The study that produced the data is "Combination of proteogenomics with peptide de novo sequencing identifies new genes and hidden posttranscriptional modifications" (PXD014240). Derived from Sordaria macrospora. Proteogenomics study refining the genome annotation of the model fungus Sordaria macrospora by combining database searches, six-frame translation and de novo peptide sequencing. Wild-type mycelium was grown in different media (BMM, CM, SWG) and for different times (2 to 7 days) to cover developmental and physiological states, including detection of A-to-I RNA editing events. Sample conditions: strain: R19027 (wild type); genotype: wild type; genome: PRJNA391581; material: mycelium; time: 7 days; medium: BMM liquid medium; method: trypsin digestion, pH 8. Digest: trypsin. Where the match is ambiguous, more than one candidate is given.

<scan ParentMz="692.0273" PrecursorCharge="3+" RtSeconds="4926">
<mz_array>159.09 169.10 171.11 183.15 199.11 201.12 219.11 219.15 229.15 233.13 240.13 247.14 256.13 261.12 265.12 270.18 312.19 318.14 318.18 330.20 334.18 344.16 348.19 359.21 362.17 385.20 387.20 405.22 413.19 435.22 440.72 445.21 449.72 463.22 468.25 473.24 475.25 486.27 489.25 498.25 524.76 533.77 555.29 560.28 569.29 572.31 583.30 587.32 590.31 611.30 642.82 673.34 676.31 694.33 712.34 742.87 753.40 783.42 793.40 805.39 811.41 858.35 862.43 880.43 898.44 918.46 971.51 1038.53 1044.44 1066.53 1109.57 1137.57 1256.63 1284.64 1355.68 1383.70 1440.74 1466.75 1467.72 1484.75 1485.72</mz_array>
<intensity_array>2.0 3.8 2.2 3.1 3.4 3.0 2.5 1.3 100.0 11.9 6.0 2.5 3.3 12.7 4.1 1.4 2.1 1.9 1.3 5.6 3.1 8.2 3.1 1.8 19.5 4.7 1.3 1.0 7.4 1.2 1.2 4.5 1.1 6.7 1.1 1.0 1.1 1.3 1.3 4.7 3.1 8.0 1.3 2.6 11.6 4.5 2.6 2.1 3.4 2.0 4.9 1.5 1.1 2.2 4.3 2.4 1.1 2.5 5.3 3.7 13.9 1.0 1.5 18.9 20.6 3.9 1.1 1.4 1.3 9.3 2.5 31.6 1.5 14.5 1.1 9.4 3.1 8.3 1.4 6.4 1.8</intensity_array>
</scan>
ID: GFAHPTTVSPAAFVTPYTPL
Confidence: 99%
Modified residues: none; Chemical formula: C99H144N22O27; Matched intensity: 90%; Bonds covered: 13 of 19; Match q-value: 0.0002; Protein match: Curved DNA-binding protein (SMACR_01860, A0A8S8ZYR5); Neutral mass: 2073.060 Da; Termini: one end was not made by the enzyme; Order not shown by the fragments: G1-H4, P5-T6, P16-Y17, P19-L20
Explained peaks: int PA (169.10), int PT-CO (171.11), int PT (199.11), int TV (201.12), int FA (219.11), int FV-CO (219.15), y2 (229.15), int PY-CO (233.13), int PAA (240.13), int FV (247.14), int SPA (256.13), int PY (261.12), int YT (265.12), y3-H2O (312.19), int AFV (318.18), y3 (330.20), int TPY-H2O (344.16), int FVT (348.19), int TPY (362.17), a4 (385.20), int PAAF (387.20), b4 (413.19), b9-H2O++ (440.72), b9++ (449.72), int TPYT (463.22), y4-H2O (475.25), b10-H2O++ (489.25), b10++ (498.25), b11-H2O++ (524.76), b11++ (533.77), b12-H2O++ (560.28), b12++ (569.29), y5-H2O (572.31), a6 (583.30), int PAAFVT (587.32), y5 (590.31), b6 (611.30), b13++ (642.82), y6-H2O (673.34), b7-H2O (694.33), b7 (712.34), b15++ (742.87), b8-H2O (793.40), b8 (811.41), b9-H2O (880.43), b9 (898.44), a11 (1038.53), b11 (1066.53), a12 (1109.57), b12 (1137.57), a13 (1256.63), b13 (1284.64), b14 (1383.70), b15-H2O (1466.75), b15 (1484.75)